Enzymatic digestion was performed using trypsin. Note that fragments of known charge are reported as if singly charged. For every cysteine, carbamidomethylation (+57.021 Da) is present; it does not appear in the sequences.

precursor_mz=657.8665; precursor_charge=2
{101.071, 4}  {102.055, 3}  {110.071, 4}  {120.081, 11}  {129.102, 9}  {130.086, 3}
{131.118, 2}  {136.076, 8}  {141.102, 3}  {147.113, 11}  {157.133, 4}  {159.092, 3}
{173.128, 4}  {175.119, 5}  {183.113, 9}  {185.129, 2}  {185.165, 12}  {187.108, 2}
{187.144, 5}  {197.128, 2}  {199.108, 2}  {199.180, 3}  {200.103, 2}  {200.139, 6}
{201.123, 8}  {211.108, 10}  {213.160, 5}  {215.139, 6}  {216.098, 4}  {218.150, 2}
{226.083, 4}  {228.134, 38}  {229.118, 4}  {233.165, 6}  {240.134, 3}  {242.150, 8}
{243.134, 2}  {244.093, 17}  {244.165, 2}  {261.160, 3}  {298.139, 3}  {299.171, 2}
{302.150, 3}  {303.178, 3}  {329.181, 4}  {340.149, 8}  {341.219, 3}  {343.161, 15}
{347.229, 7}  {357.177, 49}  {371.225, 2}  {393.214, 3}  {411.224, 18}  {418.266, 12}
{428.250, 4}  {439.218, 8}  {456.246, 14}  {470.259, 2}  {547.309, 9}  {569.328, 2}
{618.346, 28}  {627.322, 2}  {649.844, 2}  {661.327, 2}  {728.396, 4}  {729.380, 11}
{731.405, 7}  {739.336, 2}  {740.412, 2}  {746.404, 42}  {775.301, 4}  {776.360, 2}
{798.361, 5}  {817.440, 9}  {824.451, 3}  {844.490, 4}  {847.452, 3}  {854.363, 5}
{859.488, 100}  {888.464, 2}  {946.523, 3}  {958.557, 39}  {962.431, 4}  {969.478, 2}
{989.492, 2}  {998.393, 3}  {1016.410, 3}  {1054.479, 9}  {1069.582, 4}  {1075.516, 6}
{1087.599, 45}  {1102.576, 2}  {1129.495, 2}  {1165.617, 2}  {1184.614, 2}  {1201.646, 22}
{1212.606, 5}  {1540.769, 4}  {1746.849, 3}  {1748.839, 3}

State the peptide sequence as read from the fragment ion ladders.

The precursor at m/z 657.8665, charge 2+, has a neutral mass of 1313.718 Da.

The y ions, taken from the C-terminus, build up from water plus a proton (19.018):
y1 147.113: +128.095 = K
y3 347.229: +200.116 = maybe L/I + S, or T + V; order not shown
y4 418.266: +71.037 = A
y5 547.309: +129.043 = E
y6 618.346: +71.037 = A
y7 746.404: +128.058 = Q
y8 859.488: +113.084 = L/I
y9 958.557: +99.069 = V
y10 1087.599: +129.042 = E
y11 1201.646: +114.047 = N
From the final y ion to the whole peptide (MH+): 113.08 = L/I

Series: b; read from: N-terminus; start: a proton (1.007):
b2 228.134: +227.127 = maybe A + R, or L/I + N, or Q + V; order not shown
b3 357.177: +129.043 = E
b4 456.246: +99.069 = V
b5 569.328: +113.082 = L/I

Reading, N- to C-terminus: LNEVLQAEA[200.116 Da]K (unresolved stretches are given as masses). Mass does not tell L from I, so L stands for either.

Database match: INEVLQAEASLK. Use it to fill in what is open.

Gap 200.116 -> SL (200.116)
Total: 1313.719 Da calculated, 1313.718 Da from the precursor.

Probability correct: 99%
Peaks accounted for: 101.07 Q immonium, 102.06 E immonium, 129.10 y1-H2O, 130.09 y1-NH3, 147.11 y1, 173.13 SL-CO internal, 183.11 SL-H2O internal, 185.17 VL-CO internal, 200.10 QA internal, 200.14 a2, 201.12 SL internal, 211.11 b2-NH3, 213.16 VL internal, 216.10 NE-CO internal, 226.08 NE-H2O internal, 228.13 b2, 229.12 EV internal, 242.15 LQ internal, 244.09 NE internal, 329.18 a3, 340.15 b3-NH3, 341.22 VLQ internal, 343.16 NEV internal, 347.23 y3, 357.18 b3, 418.27 y4, 428.25 a4, 439.22 b4-NH3, 456.25 b4, 470.26 EVLQ internal, 547.31 y5, 569.33 b5, 618.35 y6, 728.40 y7-H2O, 729.38 y7-NH3, 746.40 y7, 859.49 y8, 958.56 y9, 1069.58 y10-H2O, 1087.60 y10, 1184.61 y11-NH3, 1201.65 y11